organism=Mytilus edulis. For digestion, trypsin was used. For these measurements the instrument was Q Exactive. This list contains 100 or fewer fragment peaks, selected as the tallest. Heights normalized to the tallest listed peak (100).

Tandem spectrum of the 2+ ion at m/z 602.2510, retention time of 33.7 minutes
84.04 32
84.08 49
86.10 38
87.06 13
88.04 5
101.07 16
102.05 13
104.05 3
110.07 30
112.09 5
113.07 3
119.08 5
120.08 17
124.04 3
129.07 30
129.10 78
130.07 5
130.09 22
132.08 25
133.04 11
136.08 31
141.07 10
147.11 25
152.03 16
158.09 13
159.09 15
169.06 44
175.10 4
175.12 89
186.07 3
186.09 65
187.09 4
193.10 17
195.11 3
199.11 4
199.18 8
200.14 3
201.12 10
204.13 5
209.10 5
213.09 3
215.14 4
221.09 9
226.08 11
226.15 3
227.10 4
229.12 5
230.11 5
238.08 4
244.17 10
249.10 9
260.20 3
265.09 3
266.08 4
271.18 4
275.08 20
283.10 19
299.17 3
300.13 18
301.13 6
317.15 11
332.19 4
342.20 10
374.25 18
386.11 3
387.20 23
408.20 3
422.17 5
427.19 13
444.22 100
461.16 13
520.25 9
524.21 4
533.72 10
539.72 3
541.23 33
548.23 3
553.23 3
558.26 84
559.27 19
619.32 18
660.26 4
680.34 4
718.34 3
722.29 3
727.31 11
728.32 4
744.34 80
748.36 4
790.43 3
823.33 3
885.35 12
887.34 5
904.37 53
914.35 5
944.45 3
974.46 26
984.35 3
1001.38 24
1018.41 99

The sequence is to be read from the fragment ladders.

The precursor has m/z 602.2510 and charge 2+, which gives a neutral mass of 1202.487 Da.

y ladder, read from the C-terminal end, beginning with water plus a proton (19.018):
y1 175.12: +156.10 = R
y3 387.20: +212.08 = possibly D + P
y4 444.22: +57.02 = G
y5 558.26: +114.04 = N
y6 744.34: +186.08 = W
y7 904.37: +160.03 = C(+57.02)
y8 1018.41: +114.04 = N
From the final y ion to the whole peptide (MH+): 185.08 = possibly A + N, or G + Q

Reading the b ions from the N-terminus, with a proton (1.007) as the start:
b2 186.09: +185.08 = possibly A + N, or G + Q
b3 300.13: +114.04 = N
b ion 914.35: +614.22 = a gap, left open
MH+ less water exceeds the last b ion by 271.13, corresponding to possibly D + R

Given the precursor mass, the b ion at 914.35 and the y ion at 387.20 break bonds that are 97.05 apart: P
Given the precursor mass, the b ion at 914.35 and the y ion at 175.12 break bonds that are 115.03 apart: D

Result: [185.08 Da]NC[Carbamidomethyl]WNGPDR, incomplete where a mass is shown.

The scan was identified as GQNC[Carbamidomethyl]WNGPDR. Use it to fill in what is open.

The gap of 185.08 is GQ, calculated 185.080.
Its calculated mass is 1202.489 Da, and the precursor gives 1202.487.

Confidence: high
Fragment matches:
m/z 84.04: Imm-Q-NH3
m/z 87.06: Imm-N
m/z 88.04: Imm-D
m/z 101.07: Imm-Q
m/z 112.09: Imm-R-NH3
m/z 133.04: Imm-C(cam)
m/z 158.09: a2+
m/z 159.09: Imm-W
m/z 169.06: b2-NH3+
m/z 175.12: y1+
m/z 186.09: b2+
m/z 213.09: int. PD
m/z 275.08: int. NC[Carbamidomethyl]
m/z 283.10: b3-NH3+
m/z 300.13: b3+
m/z 301.13: int. WN
m/z 387.20: y3+
m/z 427.19: y4-NH3+
m/z 444.22: y4+
m/z 461.16: int. NC[Carbamidomethyl]W
m/z 541.23: y5-NH3+
m/z 558.26: y5+
m/z 727.31: y6-NH3+
m/z 744.34: y6+
m/z 887.34: y7-NH3+
m/z 904.37: y7+
m/z 914.35: b8+
m/z 1001.38: y8-NH3+
m/z 1018.41: y8+